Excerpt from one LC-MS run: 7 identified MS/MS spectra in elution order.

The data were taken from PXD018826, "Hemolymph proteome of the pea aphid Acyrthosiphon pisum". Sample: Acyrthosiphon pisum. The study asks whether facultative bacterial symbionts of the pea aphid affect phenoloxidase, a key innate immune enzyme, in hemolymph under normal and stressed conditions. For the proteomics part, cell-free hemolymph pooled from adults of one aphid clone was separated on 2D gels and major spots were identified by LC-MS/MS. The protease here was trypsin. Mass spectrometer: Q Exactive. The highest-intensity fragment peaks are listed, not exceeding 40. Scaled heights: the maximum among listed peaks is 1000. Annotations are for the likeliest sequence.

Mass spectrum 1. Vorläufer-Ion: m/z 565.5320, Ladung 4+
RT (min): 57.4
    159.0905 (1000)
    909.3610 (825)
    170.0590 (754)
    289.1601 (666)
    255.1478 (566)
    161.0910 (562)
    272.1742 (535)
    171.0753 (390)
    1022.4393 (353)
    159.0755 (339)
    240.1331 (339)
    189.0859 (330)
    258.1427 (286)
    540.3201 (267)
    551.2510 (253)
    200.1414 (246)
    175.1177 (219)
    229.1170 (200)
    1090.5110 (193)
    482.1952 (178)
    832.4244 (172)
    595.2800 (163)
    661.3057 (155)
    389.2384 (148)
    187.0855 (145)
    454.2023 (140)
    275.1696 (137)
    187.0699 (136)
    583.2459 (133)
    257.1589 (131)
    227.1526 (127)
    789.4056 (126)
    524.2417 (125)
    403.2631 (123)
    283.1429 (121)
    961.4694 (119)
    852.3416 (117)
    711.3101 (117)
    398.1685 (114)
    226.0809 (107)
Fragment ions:
imm(W) 159.0905
y2-H2O 257.1589
y2-NH3 258.1427
a2 272.1742
y2 275.1696
y3 403.2631
y4 540.3201
b5-NH3 583.2459
b6-NH3 711.3101
y6 832.4244
y7 961.4694
y8 1090.5110
Proposed sequence: WLDANQLAEKEEYEHKQK [90%]

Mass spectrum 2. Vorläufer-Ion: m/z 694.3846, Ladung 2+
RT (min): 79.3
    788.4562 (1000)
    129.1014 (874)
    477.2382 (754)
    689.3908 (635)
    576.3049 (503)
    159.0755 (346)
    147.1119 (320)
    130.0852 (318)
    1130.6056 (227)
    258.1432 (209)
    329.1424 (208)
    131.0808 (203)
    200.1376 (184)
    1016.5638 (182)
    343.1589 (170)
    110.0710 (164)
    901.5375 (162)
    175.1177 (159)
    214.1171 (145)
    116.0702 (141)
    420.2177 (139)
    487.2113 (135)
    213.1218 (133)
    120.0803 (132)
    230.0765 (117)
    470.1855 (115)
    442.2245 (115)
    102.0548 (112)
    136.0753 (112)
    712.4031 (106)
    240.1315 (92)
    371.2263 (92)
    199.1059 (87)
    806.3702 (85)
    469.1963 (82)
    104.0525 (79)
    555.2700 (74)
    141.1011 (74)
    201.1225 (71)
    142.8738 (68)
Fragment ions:
a2 131.0808
b2 159.0755
y1 175.1177
int(VN) 214.1171
int(ND) 230.0765
b3-H2O 240.1315
b3 258.1432
int(VND) 329.1424
int(NDI) 343.1589
y4 420.2177
int(VNDI) 442.2245
b5-H2O 469.1963
b5-NH3 470.1855
y5 477.2382
b5 487.2113
y6 576.3049
y7 689.3908
y8 788.4562
y9 901.5375
y10 1016.5638
y11 1130.6056
Proposed sequence: SAVNDIVLVGGSTR [90%]

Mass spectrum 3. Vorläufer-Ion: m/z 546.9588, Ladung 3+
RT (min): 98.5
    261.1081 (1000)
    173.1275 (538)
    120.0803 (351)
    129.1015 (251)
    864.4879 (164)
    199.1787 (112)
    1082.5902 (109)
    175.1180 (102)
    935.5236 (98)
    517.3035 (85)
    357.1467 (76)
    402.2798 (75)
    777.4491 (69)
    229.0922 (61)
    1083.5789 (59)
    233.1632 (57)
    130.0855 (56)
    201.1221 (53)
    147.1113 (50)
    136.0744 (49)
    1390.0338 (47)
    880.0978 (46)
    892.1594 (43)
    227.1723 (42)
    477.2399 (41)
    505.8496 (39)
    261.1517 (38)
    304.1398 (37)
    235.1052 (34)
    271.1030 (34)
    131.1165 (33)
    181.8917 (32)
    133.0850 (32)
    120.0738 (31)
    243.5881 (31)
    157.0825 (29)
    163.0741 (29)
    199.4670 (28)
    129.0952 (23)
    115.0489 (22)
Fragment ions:
imm(F) 120.0803
a2 173.1275
y1 175.1180
b2 201.1221
int(NN) 229.0922
int(SF) 235.1052
int(NNQ) 357.1467
y3 402.2798
y4 517.3035
y6 777.4491
y7 864.4879
y8 935.5236
y9 1082.5902
Proposed sequence: SLNNQFASFIDKVR [99%]

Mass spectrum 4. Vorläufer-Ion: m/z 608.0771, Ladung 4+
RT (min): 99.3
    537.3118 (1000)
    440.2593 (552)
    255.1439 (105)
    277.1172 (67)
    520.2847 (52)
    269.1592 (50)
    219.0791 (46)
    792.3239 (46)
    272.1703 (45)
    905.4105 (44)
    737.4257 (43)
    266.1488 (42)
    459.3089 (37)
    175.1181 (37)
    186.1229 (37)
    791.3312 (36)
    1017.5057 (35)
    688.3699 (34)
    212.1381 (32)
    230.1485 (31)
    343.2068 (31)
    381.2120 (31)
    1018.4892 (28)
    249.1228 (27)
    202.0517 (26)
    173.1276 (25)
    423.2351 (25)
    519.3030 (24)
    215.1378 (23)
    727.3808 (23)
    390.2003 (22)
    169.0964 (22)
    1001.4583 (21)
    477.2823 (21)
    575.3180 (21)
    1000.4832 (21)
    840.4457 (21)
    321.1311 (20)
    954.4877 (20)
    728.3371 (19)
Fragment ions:
int(PA) 169.0964
y1 175.1181
int(GK) 186.1229
int(TK-H2O) 212.1381
int(LT) 215.1378
b2 219.0791
int(TK) 230.1485
int(FE-CO) 249.1228
y2-NH3 255.1439
int(PPA) 266.1488
y5++ 269.1592
y2 272.1703
int(FE) 277.1172
y3 343.2068
int(FEL) 390.2003
y4-NH3 423.2351
y4 440.2593
y5-NH3 520.2847
y5 537.3118
y7 737.4257
b7 791.3312
b9 1017.5057
Proposed sequence: AM[Oxidation]TKDNNLLGKFELTSIPPAPR [90%]

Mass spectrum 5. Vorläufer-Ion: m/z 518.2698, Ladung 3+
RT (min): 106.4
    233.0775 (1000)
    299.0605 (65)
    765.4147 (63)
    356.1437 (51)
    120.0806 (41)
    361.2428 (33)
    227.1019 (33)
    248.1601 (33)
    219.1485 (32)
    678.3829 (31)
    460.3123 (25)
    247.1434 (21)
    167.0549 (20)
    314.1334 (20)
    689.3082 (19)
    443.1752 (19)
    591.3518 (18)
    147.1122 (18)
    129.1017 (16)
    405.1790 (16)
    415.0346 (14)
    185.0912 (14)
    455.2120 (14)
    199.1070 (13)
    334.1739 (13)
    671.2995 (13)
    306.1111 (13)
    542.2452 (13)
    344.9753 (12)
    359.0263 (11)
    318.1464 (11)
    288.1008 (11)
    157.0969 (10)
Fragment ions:
imm(F) 120.0806
y1-H2O 129.1017
y1 147.1122
a2 219.1485
b2 247.1434
y2 248.1601
int(SSM-H2O) 288.1008
int(SSM) 306.1111
int(SPE) 314.1334
int(SMV) 318.1464
b3 334.1739
int(PEE) 356.1437
y3 361.2428
int(VSSM) 405.1790
int(SPEE) 443.1752
int(PEEV) 455.2120
y4 460.3123
int(PEEVS) 542.2452
y5 591.3518
b6-H2O 671.2995
y6 678.3829
b6 689.3082
y7 765.4147
Proposed sequence: VFSPEEVSSMVLTK [99%]

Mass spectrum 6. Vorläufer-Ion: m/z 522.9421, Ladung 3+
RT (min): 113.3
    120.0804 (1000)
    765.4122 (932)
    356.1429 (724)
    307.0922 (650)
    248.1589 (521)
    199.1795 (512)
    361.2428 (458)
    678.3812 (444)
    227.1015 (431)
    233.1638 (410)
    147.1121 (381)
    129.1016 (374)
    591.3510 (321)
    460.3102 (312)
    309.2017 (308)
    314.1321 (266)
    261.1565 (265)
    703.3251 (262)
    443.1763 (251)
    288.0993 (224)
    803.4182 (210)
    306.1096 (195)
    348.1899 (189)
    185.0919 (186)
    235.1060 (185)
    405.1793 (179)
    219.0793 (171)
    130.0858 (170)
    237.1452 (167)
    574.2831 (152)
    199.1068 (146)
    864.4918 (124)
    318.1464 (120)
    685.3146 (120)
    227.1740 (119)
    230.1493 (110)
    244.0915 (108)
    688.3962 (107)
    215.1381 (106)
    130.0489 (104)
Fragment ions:
imm(F) 120.0804
y1-H2O 129.1016
y1-NH3 130.0858
y1 147.1121
int(SP) 185.0919
int(PE-CO) 199.1068
int(LT) 215.1381
int(SM) 219.0793
int(PE) 227.1015
y2-H2O 230.1493
a2 233.1638
int(FS) 235.1060
y2 248.1589
b2 261.1565
int(SSM-H2O) 288.0993
int(SSM) 306.1096
int(SPE) 314.1321
int(SMV) 318.1464
b3 348.1899
int(PEE) 356.1429
y3 361.2428
int(VSSM) 405.1793
int(SPEE) 443.1763
y4 460.3102
b5 574.2831
y5 591.3510
y6 678.3812
b6-H2O 685.3146
b6 703.3251
y7 765.4122
Proposed sequence: IFSPEEVSSMVLTK [99%]

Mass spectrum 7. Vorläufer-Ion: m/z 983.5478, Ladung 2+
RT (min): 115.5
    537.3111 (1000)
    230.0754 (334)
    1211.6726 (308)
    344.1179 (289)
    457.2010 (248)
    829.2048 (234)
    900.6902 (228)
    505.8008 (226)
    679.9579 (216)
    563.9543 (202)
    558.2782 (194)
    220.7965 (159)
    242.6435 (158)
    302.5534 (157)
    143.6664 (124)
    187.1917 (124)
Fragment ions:
b2 230.0754
b3 344.1179
b4 457.2010
y5 537.3111
y11 1211.6726
Proposed sequence: DNNLLGKFELTAIPPAPR [90%]